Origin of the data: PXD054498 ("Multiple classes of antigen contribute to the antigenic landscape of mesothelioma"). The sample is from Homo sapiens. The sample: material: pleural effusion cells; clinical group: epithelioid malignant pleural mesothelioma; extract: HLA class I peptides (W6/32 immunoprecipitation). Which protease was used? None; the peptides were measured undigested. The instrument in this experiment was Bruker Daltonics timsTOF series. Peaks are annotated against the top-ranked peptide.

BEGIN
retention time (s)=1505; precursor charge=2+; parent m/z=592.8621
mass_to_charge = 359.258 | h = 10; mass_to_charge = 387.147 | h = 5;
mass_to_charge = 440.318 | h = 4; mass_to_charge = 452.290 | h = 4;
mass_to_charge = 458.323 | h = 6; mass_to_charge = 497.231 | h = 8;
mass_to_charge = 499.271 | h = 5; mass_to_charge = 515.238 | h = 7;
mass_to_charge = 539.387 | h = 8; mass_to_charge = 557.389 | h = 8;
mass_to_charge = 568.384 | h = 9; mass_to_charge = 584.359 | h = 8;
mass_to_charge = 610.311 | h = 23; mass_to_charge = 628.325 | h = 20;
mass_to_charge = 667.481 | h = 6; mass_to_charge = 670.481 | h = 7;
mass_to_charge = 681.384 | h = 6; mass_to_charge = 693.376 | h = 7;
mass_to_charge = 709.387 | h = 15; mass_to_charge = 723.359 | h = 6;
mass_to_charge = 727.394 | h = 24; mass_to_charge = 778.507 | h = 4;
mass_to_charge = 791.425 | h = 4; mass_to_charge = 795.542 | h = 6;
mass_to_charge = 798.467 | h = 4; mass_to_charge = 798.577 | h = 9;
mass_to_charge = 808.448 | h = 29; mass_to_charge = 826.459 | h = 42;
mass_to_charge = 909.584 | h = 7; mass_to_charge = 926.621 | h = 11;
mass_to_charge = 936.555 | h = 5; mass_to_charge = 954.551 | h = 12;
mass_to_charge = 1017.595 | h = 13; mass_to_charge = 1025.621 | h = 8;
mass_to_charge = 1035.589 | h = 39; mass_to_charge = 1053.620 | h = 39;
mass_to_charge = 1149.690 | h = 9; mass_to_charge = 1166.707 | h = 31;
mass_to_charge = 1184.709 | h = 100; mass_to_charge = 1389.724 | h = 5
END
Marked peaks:
359.258	y3
387.147	b3
440.318	y4-H2O
458.323	y4
497.231	b4-H2O
515.238	b4
557.389	y5
584.359	parent-NH3++
610.311	b5-H2O
628.325	b5
670.481	y6
709.387	b6-H2O
727.394	b6
798.467	a7
798.577	y7
808.448	b7-H2O
826.459	b7
909.584	y8-NH3
926.621	y8
936.555	b8-H2O
954.551	b8
1025.621	a9
1035.589	b9-H2O
1053.620	b9
1184.709	parent
Top candidate: EEQKIVVKVL - 0.99
Mods: none; Mass error: -6.7 ppm; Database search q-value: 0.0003; From protein: Large ribosomal subunit protein eL34 (RPL34, P49207); Residues: 98-107; Protein's organism: Homo sapiens; Residues the ladder does not order: none